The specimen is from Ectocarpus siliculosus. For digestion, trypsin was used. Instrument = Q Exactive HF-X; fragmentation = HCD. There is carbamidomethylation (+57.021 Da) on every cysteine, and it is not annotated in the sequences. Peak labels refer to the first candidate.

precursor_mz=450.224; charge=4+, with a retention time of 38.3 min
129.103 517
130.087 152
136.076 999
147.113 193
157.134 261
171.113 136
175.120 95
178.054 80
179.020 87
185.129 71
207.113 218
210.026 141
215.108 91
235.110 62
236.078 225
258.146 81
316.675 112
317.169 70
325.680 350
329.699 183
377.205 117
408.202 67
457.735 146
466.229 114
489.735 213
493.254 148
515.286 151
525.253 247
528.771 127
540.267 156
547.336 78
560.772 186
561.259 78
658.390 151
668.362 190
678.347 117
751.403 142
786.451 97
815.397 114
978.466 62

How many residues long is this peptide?
The peptide is 15 residues long.

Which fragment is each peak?
147.113	y1
377.205	y3
540.267	y4
668.362	y5
815.397	y6
408.202	y6(2+)
978.466	y7
489.735	y7(2+)
525.253	y8(2+)
560.772	y9(2+)
185.129	b2
515.286	b5
258.146	b5(2+)
678.347	b6
129.103	y1-H2O
130.087	y1-NH3
325.680	y5-H2O(2+)
751.403	y6-CH4SO
457.735	y7-CH4SO(2+)
493.254	y8-CH4SO(2+)
528.771	y9-CH4SO(2+)
157.134	a2
207.113	internal YA-CO
235.110	internal YA
136.076	imm(Y)

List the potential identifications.
ALKDSYAAYM[Oxidation]KYTEK, confident, 99%

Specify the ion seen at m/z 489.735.
Ion y7(2+) is the peak at m/z 489.735: the last 7 residues (YMKYTEK), charge 2+.

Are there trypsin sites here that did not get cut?
Yes, 2: after K3 and K11.

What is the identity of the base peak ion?
m/z 136.076 is due to imm(Y), that is, the immonium ion of tyrosine.